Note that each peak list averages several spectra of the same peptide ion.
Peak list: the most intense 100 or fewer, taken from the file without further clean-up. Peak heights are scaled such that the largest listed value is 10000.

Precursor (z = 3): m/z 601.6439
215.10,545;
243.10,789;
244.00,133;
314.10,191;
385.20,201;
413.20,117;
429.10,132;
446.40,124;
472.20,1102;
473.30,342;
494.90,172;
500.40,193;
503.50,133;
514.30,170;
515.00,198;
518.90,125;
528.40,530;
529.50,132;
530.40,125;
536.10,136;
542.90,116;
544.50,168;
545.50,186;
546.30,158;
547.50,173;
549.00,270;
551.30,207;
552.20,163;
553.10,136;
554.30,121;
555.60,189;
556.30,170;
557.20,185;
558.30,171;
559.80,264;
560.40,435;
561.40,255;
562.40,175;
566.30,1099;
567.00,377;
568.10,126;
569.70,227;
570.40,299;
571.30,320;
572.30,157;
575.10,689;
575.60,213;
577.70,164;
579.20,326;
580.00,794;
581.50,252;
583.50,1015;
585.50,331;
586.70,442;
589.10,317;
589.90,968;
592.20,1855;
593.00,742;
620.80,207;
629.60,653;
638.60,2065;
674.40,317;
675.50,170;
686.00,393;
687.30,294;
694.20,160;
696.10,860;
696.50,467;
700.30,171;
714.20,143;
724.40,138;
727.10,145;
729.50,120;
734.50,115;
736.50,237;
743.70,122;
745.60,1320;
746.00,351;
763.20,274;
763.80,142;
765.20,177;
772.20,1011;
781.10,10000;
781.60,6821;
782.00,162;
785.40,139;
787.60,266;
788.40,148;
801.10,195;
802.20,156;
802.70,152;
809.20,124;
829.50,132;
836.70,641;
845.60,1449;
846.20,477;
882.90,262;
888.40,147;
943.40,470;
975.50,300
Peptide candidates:
  IEAVDYHSTIEVEGIK (0.99)
PTMs: none
Chemical formula: C80H127N19O28
Calculated monoisotopic mass: 1801.9098 Da
Cleavages seen: 8 of 15
Protein: Endoribonuclease ysh1 (ysh1, O13794)
Protein's organism: Schizosaccharomyces pombe
Peaks accounted for:
| m/z | ion |
|---|---|
| 215.10 | a2 |
| 243.10 | b2 |
| 638.60 | y11++ |
| 674.40 | y6 |
| 675.50 | y6 13C |
| 696.10 | y12++ |
| 745.60 | y13++ |
| 772.20 | b14++ or y14-H2O++ |
| 781.10 | y14++ |
| 787.60 | y7 |
| 788.40 | y7 13C |
| 845.60 | y15++ |
| 975.50 | y9 |

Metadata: Source species: Schizosaccharomyces pombe. Dissociation method: CID. Low-resolution MS/MS; allow 0.5 m/z on fragment masses.